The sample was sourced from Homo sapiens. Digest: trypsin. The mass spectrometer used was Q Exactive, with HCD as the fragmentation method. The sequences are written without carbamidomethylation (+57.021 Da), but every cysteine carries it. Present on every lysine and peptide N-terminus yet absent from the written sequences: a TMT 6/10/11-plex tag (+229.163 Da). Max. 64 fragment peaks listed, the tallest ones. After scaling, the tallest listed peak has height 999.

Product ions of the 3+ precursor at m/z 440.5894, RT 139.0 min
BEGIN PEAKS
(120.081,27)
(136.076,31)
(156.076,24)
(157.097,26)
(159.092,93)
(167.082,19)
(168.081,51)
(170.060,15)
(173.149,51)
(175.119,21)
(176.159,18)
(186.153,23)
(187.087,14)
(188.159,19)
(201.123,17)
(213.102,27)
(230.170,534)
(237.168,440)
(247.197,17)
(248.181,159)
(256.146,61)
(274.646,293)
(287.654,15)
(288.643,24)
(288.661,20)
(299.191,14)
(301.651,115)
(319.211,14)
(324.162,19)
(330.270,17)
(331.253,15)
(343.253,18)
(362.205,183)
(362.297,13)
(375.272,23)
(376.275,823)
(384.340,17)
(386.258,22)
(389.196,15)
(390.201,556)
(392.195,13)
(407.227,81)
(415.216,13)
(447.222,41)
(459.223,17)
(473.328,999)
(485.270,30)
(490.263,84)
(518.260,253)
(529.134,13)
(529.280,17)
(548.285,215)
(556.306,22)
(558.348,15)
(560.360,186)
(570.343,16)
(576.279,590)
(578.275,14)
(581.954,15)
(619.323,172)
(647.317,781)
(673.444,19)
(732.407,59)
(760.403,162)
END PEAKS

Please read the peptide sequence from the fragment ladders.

For the precursor at m/z 440.5894 in charge state 3+, the neutral mass is 1318.746 Da.

The y ladder begins at 19.018 (water plus a proton) and is read from the C-terminus:
y1 376.275: +357.257 = K(+229.16)
y2 473.328: +97.053 = P
y3 560.360: +87.032 = S
y4 673.444: +113.084 = L/I
Step from the final y ion to the whole peptide (MH+): 646.31 = an unresolved gap

Stepping through the b ions from the N-terminus, beginning from a proton (1.007):
b1 390.201: +389.194 = C(+57.02) with the terminal +229.16
b2 576.279: +186.078 = W
b3 647.317: +71.038 = A
b4 760.403: +113.086 = L/I
Last b ion to MH+ minus water: 541.34 = an unresolved gap

Match = CWALSPK, mass (calc.) = 1318.747 Da. Telling L from I takes more than these masses.

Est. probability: 0.99
Assignments: y1+ = 376.275, y2+ = 473.328, y2++ = 237.168, y3+ = 560.360, y4+ = 673.444, b1+ = 390.201, b2+ = 576.279, b3+ = 647.317, b4+ = 760.403, a1+ = 362.205, a2+ = 548.285, a3+ = 619.323, a4+ = 732.407, int(LS) = 201.123, imm. W = 159.092, cleaved tag = 230.170